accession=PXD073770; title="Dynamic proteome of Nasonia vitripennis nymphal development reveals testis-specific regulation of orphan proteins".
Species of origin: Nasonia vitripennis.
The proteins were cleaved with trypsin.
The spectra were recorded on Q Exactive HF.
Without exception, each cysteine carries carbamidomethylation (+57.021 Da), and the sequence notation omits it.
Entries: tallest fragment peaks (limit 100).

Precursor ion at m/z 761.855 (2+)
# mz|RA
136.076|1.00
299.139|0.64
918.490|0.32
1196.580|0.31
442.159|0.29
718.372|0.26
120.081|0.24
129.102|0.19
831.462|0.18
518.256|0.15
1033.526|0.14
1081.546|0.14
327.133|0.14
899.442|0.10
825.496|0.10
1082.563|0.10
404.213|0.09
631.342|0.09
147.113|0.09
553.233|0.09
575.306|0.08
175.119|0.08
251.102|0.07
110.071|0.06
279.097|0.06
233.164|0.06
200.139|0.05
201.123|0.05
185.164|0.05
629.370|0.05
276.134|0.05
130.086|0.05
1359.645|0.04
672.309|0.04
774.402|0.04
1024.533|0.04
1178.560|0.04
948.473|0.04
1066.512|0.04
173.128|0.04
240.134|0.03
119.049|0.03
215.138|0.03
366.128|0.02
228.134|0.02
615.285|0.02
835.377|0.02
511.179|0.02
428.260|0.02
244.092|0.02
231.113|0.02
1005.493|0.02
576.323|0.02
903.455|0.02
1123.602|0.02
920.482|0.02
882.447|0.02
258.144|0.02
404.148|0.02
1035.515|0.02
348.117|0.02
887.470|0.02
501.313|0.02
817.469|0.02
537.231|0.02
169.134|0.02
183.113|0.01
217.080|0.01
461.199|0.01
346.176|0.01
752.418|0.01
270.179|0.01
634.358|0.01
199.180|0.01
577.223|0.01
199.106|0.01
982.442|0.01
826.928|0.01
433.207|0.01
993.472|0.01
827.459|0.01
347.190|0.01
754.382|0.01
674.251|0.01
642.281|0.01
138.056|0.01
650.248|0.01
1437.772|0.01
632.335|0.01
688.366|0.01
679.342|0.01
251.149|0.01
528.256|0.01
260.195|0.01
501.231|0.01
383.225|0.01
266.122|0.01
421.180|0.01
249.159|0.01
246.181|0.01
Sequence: YYDYSLSINGAEK - 0.99
Formula: C69H99N15O24 | Calculated monoisotopic mass: 1521.6987 Da | Backbone bonds with an ion: 11 of 12 | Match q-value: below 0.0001 | From protein: Sulfatase N-terminal domain-containing protein (A0A7M6UCQ7) | Residues: 158-170 | Observed mass: 1521.695 Da
Matched peaks: 129.102 y1-18 | 130.086 y1-17 | 136.076 imm(Y) | 147.113 y1 | 173.128 internal SL-28 | 183.113 internal SL-18 | 200.139 internal IN-28 | 201.123 internal SL | 228.134 internal IN | 251.102 internal YS | 258.144 y2-18 | 279.097 internal YD | 299.139 a2 | 327.133 b2 | 347.190 y3 | 348.117 internal DYS-18 | 366.128 internal DYS | 404.213 y4 | 442.159 b3 | 501.231 y5-17 | 518.256 y5 | 631.342 y6 | 674.251 b5-18 | 718.372 y7 | 831.462 y8 | 918.490 y9 | 1081.546 y10 | 1178.560 y11-18 | 1196.580 y11 | 1359.645 y12
Apparently also in the isolation window: GAFIDQSQSLNVHIAQPTTEK [z=3] - 276.134 b3 | 575.306 y5 | 774.402 y7 | 1123.602 y10 | 1437.772 y13